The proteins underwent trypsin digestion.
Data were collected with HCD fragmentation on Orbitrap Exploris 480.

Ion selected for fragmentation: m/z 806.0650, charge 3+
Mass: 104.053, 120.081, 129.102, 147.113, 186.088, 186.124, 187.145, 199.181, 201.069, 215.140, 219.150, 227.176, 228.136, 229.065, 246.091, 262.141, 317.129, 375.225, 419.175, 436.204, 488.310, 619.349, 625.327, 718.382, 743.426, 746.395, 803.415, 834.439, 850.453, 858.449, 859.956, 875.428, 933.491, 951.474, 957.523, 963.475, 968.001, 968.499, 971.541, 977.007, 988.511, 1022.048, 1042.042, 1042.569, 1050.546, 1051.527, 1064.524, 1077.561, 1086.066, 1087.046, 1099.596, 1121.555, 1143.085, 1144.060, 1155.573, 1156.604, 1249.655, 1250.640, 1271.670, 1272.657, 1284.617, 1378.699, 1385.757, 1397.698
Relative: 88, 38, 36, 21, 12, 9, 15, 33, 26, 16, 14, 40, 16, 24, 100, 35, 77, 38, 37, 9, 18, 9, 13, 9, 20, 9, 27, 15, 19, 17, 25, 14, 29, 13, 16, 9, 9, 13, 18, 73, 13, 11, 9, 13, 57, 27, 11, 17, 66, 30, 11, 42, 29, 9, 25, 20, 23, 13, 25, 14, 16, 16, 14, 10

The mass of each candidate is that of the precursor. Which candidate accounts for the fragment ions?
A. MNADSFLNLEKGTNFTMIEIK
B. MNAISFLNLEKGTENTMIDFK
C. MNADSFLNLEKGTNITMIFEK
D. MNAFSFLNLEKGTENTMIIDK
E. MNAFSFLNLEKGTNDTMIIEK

D, that is, MNAFSFLNLEKGTENTMIIDK. Counting the matched b and y ions gives 6 for A, 6 for B, 7 for C, 22 for D and 17 for E.

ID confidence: 90%
Annotated peaks: y1 at 147.113, y2 at 262.141, y3 at 375.225, y4 at 488.310, y5 at 619.349, y7 at 834.439, y8 at 963.475, y9 at 1064.524, y10 at 1121.555, y11 at 1249.655, y11++ at 625.327, y12 at 1378.699, y13++ at 746.395, y14++ at 803.415, y15++ at 859.956, y16++ at 933.491, y17++ at 977.007, y18++ at 1050.546, y19++ at 1086.066, y20++ at 1143.085, b2 at 246.091, b3 at 317.129, y1-H2O at 129.102, y17-H2O++ at 968.001, y17-NH3++ at 968.499, b2-NH3 at 229.065, int NA at 186.088, int KG at 186.124, int II-CO at 199.181, int II at 227.176, int LN at 228.136, imm(M) at 104.053, imm(F) at 120.081